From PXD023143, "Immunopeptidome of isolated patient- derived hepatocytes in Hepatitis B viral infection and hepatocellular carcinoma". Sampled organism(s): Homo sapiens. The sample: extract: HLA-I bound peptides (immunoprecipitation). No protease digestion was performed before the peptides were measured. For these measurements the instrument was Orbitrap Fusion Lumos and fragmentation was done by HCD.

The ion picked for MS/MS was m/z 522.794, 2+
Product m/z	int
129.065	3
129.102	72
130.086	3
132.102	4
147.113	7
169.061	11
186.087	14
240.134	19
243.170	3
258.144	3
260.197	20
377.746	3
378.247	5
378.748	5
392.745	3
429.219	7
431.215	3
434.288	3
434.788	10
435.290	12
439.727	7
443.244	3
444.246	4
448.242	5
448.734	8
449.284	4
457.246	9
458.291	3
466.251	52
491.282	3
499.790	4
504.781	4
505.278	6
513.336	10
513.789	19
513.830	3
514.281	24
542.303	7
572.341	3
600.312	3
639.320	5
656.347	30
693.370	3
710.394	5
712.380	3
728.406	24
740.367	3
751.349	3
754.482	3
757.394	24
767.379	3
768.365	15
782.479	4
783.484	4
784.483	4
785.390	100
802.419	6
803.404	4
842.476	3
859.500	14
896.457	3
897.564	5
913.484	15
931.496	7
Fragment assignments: {"132.102": "y_1", "260.197": "y_2", "859.500": "y_7", "186.087": "b_2", "429.219": "b_4", "542.303": "b_5", "656.347": "b_6", "785.390": "b_7", "913.484": "b_8", "457.246": "b_8(2+)", "243.170": "y_2-NH3", "842.476": "y_7-NH3", "169.061": "b_2-NH3", "639.320": "b_6-NH3", "767.379": "b_7-H2O", "768.365": "b_7-NH3", "896.457": "b_8-NH3", "448.242": "b_8-H2O(2+)", "448.734": "b_8-NH3(2+)", "757.394": "a_7", "513.789": "precursor-H2O(2+)", "514.281": "precursor-NH3(2+)", "240.134": "internal EK-H2O", "258.144": "internal EK"}
ID: GQSRLNEKI
Confidence: 0.99
Modified residues: none
Formula: C43H77N15O15
Matched intensity: 54%
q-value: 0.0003
Neutral mass: 1043.573 Da
Order not fixed by the main ion series: G1-Q2, S3-R4